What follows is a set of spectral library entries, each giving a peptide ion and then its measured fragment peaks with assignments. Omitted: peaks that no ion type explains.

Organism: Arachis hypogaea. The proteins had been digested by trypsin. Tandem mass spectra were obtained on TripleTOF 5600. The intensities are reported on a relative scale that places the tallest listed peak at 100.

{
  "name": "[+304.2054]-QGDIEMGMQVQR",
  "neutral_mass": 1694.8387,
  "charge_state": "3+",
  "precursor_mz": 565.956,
  "data": [[849.396, 31.0, "y7"], [847.433, 34.2, "b5"], [718.378, 47.3, "y6"], [605.320, 97.6, "b3"], [433.271, 62.7, "b1"], [402.251, 27.4, "y3"], [385.215, 24.4, "y3-NH3"], [175.118, 100.0, "y1"]]
}
Confidence: very strong